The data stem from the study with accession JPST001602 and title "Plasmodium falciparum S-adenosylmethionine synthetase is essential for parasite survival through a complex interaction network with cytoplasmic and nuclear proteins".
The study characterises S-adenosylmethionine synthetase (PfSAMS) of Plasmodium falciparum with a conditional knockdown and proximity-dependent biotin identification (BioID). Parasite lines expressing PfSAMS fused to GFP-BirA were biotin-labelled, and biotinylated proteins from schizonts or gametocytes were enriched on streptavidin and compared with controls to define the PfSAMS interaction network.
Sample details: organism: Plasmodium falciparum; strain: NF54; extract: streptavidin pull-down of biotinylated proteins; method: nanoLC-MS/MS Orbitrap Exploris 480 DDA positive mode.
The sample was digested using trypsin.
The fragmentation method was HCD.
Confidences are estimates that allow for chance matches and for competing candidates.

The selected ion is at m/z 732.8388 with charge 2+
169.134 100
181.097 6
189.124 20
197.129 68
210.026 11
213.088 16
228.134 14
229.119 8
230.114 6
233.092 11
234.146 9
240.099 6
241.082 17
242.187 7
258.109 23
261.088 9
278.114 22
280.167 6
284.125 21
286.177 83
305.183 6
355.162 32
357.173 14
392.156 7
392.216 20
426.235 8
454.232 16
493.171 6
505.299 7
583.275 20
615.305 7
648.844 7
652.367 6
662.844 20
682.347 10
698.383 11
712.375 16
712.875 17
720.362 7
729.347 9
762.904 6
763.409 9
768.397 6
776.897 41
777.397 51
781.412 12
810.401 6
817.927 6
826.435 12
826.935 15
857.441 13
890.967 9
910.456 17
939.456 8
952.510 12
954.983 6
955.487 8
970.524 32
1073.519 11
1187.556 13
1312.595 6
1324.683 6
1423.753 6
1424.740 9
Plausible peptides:
1) YNNYEEFISASK (confidence 90%)
Modifications: none | Intensity explained: 14% | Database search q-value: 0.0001 | Residues whose order the peaks leave open: Y1-N2, S11-K12
Annotation: y2 234.146, b2-NH3 261.088, b2 278.114, y3 305.183, b3 392.156, y4 392.216, y5 505.299, y6 652.367, y7-H2O 763.409, y7 781.412, y8 910.456, y9 1073.519, y10 1187.556
Likely interfering peptide: LKDEENKIPDAAVEVQEPVA [z=3] - y2 189.124, b2 242.187, y3 286.177, b5 615.305, b6 729.347, b7 857.441, b8 970.524, b12 1324.683, b13 1423.753